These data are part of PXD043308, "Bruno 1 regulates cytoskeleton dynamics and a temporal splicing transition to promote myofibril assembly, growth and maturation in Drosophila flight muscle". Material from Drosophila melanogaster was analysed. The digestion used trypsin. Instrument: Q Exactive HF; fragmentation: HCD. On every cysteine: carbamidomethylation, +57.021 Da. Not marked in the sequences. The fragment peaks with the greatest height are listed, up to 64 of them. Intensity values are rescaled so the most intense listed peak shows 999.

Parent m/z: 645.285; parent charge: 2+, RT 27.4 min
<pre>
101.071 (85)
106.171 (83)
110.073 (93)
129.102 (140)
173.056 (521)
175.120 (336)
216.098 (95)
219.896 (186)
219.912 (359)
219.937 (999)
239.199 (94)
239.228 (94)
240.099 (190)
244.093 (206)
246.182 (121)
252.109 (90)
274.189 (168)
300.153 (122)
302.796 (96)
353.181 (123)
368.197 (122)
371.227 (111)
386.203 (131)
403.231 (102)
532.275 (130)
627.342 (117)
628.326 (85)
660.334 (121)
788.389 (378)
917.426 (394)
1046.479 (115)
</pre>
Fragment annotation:
  175.120 y1 +R
  274.189 y2 +V
  403.231 y3 +E
  532.275 y4 +E
  660.334 y5 +Q
  788.389 y6 +Q
  917.426 y7 +E
  1046.479 y8 +E
  173.056 b2 +DG
  244.093 b3 +A
  386.203 y3-NH3
  216.098 a3
  101.071 imm Q
Possible identities:
1. DGAEEQQEEVR (confident)
Calculated monoisotopic mass: 1288.5531 Da
Intensity explained: 46%
Cleavages seen: 9 of 10
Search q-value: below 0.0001
Observed mass: 1288.555 Da